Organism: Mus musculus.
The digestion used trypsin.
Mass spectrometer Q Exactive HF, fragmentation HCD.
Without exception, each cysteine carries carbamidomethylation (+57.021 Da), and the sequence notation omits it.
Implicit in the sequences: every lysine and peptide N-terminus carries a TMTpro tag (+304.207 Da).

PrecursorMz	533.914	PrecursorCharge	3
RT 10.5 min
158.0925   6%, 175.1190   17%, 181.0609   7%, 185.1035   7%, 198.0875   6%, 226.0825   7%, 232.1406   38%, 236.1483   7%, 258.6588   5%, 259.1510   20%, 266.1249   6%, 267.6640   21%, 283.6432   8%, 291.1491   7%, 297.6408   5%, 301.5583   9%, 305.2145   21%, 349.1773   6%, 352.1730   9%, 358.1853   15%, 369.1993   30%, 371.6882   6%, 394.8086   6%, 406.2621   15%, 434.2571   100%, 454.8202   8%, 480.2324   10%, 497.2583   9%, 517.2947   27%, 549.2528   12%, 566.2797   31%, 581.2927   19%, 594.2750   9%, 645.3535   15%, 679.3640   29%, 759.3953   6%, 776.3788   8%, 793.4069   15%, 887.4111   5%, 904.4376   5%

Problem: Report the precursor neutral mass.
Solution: It is 1598.720 Da, since (m/z − 1.00728) × 3 gives that value.

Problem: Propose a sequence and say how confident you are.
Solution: EM[Oxidation]QNLS[Phospho]QHGR
Confidence in the match: 99%

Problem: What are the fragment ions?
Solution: y1-17 (158.0925), y1 (175.1190), y3^2 (185.1035), y2 (232.1406), int. QH (266.1249), y5-98^2 (283.6432), whole tag (305.2145), y3-17 (352.1730), y3 (369.1993), a1 (406.2621), b1 (434.2571), y4-17 (480.2324), y4 (497.2583), b2-64 (517.2947), y5-98 (566.2797), b2 (581.2927), b3-64 (645.3535), y6-98 (679.3640), b4-64 (759.3953), y7-98 (793.4069)

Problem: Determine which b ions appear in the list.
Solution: b1 and b2.